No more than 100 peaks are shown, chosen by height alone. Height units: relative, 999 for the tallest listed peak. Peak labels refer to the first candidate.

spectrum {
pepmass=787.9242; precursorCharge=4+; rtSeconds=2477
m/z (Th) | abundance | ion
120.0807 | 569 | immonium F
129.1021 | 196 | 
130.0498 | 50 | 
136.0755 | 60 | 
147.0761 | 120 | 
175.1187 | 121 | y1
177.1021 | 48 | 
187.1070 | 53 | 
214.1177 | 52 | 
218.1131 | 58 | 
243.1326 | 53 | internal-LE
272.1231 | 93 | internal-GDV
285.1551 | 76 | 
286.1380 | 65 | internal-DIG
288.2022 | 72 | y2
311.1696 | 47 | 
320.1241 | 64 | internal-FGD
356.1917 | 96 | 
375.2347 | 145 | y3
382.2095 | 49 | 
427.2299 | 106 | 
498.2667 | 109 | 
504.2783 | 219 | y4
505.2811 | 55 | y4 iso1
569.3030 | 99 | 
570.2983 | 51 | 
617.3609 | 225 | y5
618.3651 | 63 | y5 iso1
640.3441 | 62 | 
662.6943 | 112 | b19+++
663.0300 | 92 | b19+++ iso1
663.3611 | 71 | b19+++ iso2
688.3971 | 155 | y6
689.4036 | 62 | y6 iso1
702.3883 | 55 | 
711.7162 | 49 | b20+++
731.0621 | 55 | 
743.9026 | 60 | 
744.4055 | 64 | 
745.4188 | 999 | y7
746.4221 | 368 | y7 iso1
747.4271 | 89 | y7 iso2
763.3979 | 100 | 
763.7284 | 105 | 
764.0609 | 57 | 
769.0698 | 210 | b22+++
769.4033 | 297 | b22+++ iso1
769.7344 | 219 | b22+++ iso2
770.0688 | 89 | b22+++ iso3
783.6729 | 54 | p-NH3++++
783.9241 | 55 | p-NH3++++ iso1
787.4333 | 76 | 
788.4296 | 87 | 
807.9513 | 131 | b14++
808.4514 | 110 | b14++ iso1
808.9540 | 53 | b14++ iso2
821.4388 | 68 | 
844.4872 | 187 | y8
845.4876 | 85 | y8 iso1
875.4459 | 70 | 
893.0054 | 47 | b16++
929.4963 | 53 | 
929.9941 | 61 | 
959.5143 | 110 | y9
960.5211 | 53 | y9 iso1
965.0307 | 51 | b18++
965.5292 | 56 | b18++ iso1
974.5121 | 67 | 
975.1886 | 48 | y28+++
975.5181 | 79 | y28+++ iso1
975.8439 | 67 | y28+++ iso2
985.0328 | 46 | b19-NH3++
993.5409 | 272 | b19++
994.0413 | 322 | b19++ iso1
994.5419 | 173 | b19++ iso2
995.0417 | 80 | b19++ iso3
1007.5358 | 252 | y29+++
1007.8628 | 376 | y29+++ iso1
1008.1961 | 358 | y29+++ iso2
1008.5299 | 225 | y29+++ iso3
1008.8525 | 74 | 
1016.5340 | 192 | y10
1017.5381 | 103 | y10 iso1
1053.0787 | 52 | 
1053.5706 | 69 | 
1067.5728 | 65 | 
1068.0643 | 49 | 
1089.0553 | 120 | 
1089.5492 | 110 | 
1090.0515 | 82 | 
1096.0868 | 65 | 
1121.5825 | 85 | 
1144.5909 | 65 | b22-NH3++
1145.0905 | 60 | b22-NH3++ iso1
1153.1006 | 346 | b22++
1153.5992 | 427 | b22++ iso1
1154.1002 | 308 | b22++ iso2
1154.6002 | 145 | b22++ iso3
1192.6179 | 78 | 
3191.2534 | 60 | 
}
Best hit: KPEVLRPETPRPVDIGSGGFGDVGALESLR (99%)
Theoretical neutral mass: 3147.6677 Da; Backbone bonds with an ion: 16 of 29; Neutral mass: 3147.668 Da

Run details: The sample was prepared from Homo sapiens. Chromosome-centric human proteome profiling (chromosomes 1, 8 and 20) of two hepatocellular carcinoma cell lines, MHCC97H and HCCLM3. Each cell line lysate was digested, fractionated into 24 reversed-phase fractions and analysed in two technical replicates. Sample details: run type: fraction series; strain: HCCLM3; material: cells; health: hepatocellular carcinoma; method: Q Exactive, data-dependent LC-MS/MS. Peptides were fragmented with HCD.